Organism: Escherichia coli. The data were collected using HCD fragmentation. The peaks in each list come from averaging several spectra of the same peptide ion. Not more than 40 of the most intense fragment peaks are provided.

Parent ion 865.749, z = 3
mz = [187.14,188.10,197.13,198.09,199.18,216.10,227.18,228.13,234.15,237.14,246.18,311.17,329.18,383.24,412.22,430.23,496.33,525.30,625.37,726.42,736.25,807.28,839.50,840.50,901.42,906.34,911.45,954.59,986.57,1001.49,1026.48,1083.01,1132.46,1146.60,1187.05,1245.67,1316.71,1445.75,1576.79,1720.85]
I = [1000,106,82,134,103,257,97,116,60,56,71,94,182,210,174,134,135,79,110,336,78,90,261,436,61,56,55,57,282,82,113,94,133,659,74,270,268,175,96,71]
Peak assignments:
m/z 246.18: y2
m/z 383.24: y3
m/z 496.33: y4
m/z 625.37: y5
m/z 726.42: y6
m/z 839.50: y7
m/z 986.57: y8
m/z 1146.60: y9
m/z 1245.67: y10
m/z 1316.71: y11
m/z 1445.75: y12
m/z 1576.79: y13
m/z 1720.85: y15
m/z 911.45: y16++
m/z 1026.48: y18++
m/z 1083.01: y19++
m/z 197.13: b2-H2O
m/z 187.14: a2
m/z 237.14: internal HV
Top hit: TIN(deam)TLN(deam)DTGSMEAVC(cam)FLTELHVK
Confidence in the match: very high, 99%
Modified residues: deamidation on N3, deamidation on N6 and carbamidomethylation on C15; Explained intensity: 63%; Bonds covered: 16 of 22; From protein: Cytosol aminopeptidase (pepA, P68767); Protein's organism: Escherichia coli; Order not shown by the fragments: T1-T4, N6-D7, G9-S10, V22-K23